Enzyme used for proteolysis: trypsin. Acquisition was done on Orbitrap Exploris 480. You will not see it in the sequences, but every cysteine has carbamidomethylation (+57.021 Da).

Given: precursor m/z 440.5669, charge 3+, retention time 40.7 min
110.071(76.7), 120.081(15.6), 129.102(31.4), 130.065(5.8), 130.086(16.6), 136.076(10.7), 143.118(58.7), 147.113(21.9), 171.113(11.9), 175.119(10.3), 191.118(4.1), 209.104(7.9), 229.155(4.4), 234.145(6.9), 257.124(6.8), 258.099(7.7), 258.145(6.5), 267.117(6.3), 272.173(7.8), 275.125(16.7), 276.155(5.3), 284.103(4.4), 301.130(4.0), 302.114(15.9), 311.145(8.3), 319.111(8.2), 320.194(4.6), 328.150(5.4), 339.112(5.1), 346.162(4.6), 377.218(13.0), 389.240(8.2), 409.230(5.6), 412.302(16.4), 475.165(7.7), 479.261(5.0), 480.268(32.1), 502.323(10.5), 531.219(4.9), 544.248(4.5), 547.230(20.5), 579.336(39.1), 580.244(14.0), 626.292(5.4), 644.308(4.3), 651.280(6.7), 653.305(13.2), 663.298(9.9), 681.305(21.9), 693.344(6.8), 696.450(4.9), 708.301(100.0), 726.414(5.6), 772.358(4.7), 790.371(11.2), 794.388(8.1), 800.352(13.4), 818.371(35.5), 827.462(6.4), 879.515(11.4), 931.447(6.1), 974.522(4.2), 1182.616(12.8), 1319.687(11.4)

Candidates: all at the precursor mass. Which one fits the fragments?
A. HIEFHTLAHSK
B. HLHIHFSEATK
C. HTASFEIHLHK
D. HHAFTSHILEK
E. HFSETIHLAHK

D fits best. The number of matched b and y ions is 3 for A, 2 for B, 3 for C, 14 for D and 2 for E.

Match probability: 0.99
Identified fragments: 110.071 (immonium H), 818.371 (b7), 129.102 (y1-H2O), 147.113 (y1), 681.305 (b6), 275.125 (b2), 130.086 (y1-NH3), 120.081 (immonium F), 800.352 (b7-H2O), 1182.616 (y10), 1319.687 (precursor), 790.371 (a7), 502.323 (y4), 663.298 (b6-H2O), 389.240 (y3), 258.145 (y2-H2O), 827.462 (y7), 931.447 (b8), 726.414 (y6), 328.150 (b3-H2O), 276.155 (y2), 320.194 (y5^2+), 346.162 (b3), 974.522 (y8)